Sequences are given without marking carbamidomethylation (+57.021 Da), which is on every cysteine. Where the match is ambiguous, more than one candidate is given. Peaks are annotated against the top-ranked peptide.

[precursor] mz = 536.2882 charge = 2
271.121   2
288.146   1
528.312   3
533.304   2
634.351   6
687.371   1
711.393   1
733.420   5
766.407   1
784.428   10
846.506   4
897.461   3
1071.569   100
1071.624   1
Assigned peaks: y7 at 687.371, y8 at 784.428, b2 at 288.146, b7 at 711.393, b9 at 897.461, y8-H2O at 766.407, b2-NH3 at 271.121, precursor at 1071.569
Candidate: MRPGVGLADR
Chance of being right: 0.90
Modified residues: none
Elemental formula: C44H78N16O13S
Theoretical neutral mass: 1070.5655 Da
Share of listed intensity explained: 85%
Bond coverage: 4 of 9
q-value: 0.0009
Source protein: Alkyl hydroperoxide reductase C (CCNA_03012, A0A0H3CDP2)
Location: 111-120
Organism: Caulobacter vibrioides
Cleavage: one end was not made by the enzyme
Stretches of unproven order: M1-R2, G4-L7, A8-D9

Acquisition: The sample material stems from Caulobacter vibrioides NA1000. Experimental condition: strain: NA1000; medium: PYE. enzyme=trypsin. Data were collected on timsTOF Pro.